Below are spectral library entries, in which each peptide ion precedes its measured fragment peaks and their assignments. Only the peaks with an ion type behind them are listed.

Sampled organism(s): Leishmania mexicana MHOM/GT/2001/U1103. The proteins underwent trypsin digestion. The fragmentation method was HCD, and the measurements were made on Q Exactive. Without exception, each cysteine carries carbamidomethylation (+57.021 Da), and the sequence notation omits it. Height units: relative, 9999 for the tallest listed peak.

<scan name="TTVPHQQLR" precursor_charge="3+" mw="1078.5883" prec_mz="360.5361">
<moz>183.113 185.092 197.129 201.123 203.102 207.124 235.119 257.124 266.124 271.177 288.203 341.193 363.176 370.206 389.719 394.183 399.236 416.262 491.235 507.269 526.307 527.294 544.320 604.319 664.355 681.379 761.405 778.432</moz>
<abundance>343 923 307 414 579 1424 4531 347 630 491 709 4548 558 132 2209 363 583 1998 333 197 758 1423 9999 330 727 5844 520 5341</abundance>
<ion>"internal TV-18" "b_2-18" "internal VP" "internal TV" "b_2" "internal PH-28" "internal PH" "internal QQ" "internal HQ" "y_2-17" "y_2" "y_5^2" "internal PHQ" "internal QQL" "y_6^2" "internal HQQ" "y_3-17" "y_3" "internal PHQQ" "internal HQQL" "y_4-18" "y_4-17" "y_4" "internal PHQQL" "y_5-17" "y_5" "y_6-17" "y_6"</ion>
</scan>
Certainty: 0.99

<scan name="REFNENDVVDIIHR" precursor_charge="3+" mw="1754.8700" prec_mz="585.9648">
<moz>262.118 286.150 295.150 312.181 408.236 425.260 433.219 519.266 538.349 547.261 648.307 653.372 676.306 752.442 790.356 888.350 905.374</moz>
<abundance>1099 1903 1662 1666 918 1629 1451 993 3315 2472 1113 6313 2903 5205 521 1966 9999</abundance>
<ion>"internal FN" "b_2" "y_2-17" "y_2" "y_3-17" "y_3" "b_3" "a_4" "y_4" "b_4" "a_5" "y_5" "b_5" "y_6" "b_6" "b_7-17" "b_7"</ion>
</scan>
Certainty: 0.99

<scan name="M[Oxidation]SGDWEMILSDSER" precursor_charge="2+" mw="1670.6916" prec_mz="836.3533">
<moz>189.087 199.071 207.079 217.082 228.098 235.074 242.077 245.130 260.087 292.097 304.160 316.128 343.125 374.168 389.112 391.193 407.123 431.156 447.168 489.188 506.222 529.204 576.225 593.256 658.250 689.317 706.338 722.240 819.422 932.443 950.459 1061.498 1079.501 1265.589 1380.613 1437.633</moz>
<abundance>884 972 1750 406 869 4482 450 278 493 507 262 1520 1112 348 405 7729 3647 373 409 384 1586 507 420 5561 398 467 9779 410 6293 293 9999 1427 8168 4702 1716 2226</abundance>
<ion>"internal SE-28" "internal SE-18" "a_2" "internal SE" "b_3-64" "b_2" "internal SGD-18" "internal MI" "internal SGD" "b_3" "y_2" "internal WE" "b_4-64" "y_3-17" "b_4-18" "y_3" "b_4" "internal DWE" "internal WEM" "y_4-17" "y_4" "b_5-64" "y_5-17" "y_5" "b_6-64" "y_6-17" "y_6" "b_6" "y_7" "y_8-18" "y_8" "y_9-18" "y_9" "y_10" "y_11" "y_12"</ion>
</scan>
Certainty: 0.99